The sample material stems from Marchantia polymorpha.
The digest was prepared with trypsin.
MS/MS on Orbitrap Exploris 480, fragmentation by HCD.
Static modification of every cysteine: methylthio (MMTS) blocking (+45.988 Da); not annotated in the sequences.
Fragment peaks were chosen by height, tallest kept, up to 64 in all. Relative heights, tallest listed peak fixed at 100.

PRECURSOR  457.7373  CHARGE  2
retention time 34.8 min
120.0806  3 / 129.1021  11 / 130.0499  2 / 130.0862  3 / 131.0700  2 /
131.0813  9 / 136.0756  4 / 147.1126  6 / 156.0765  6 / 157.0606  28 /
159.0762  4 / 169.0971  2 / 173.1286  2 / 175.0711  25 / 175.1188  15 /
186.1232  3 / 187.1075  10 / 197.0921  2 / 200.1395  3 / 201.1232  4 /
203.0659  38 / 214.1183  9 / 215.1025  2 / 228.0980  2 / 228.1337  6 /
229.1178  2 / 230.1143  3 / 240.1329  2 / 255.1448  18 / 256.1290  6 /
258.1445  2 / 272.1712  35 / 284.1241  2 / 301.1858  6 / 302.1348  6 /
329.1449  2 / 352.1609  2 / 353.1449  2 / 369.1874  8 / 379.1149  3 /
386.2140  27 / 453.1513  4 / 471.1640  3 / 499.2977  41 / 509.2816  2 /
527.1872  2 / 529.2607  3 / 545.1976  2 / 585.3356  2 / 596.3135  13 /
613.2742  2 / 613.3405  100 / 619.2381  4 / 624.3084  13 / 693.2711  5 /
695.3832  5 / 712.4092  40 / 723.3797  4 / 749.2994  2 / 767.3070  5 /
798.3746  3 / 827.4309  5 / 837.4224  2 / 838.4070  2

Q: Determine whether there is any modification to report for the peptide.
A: No modifications to list.

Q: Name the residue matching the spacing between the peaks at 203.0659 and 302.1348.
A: The difference is 99.0689, which corresponds to valine (V), residue mass 99.0684.

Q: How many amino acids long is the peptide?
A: The peptide has 8 residues.

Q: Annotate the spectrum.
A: {"175.0711": "a2", "175.1188": "y1", "186.1232": "int(VN-CO)", "187.1075": "int(DV-CO)", "200.1395": "int(NL-CO)", "203.0659": "b2", "214.1183": "int(VN)", "215.1025": "int(DV)", "228.1337": "int(NL)", "255.1448": "y2-NH3", "272.1712": "y2", "284.1241": "b3-H2O", "302.1348": "b3", "329.1449": "int(DVN)", "369.1874": "y3-NH3", "386.2140": "y3", "499.2977": "y4", "529.2607": "b5", "596.3135": "y5-NH3", "613.3405": "y5", "695.3832": "y6-NH3", "712.4092": "y6", "827.4309": "y7"}

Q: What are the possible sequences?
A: SDVNLNPR, 99%